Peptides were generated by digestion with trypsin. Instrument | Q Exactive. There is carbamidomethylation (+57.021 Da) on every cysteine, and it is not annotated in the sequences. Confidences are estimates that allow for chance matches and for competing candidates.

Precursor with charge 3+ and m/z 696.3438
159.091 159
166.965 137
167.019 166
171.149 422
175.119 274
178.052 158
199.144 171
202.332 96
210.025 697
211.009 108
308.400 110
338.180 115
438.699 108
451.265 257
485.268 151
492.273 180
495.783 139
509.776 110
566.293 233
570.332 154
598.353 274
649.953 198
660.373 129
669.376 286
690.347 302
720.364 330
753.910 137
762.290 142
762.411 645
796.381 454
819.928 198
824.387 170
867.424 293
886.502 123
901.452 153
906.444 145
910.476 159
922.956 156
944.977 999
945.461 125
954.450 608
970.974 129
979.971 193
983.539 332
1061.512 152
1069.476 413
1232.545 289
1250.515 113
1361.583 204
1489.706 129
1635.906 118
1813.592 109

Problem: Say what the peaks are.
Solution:
175.119  y1 +R
338.180  y2 +Y
451.265  y3 +I
566.293  y4 +D
796.381  y6 +TE
867.424  y7 +A
954.450  y8 +S
1069.476  y9 +D
1232.545  y10 +Y
1361.583  y11 +E
979.971  y17^2
485.268  b5
598.353  b6 +L
509.776  b9^2 +KEY
970.974  y17-18^2
690.347  prec-18^3

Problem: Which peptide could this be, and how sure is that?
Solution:
  KGIDALKEYDSATEDIYR, good

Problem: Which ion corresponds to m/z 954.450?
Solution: The peak at m/z 954.450 comes from y8, that is, the last 8 residues (SATEDIYR), charge 1+.

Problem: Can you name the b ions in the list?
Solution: b5, b6 and b9.

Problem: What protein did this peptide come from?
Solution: Mitochondrial SSU ribosomal protein (ECC02_002768, A0A7J6YC73, Trypanosoma cruzi), residues 517 to 534 (not unique: other genes encoding it, 1).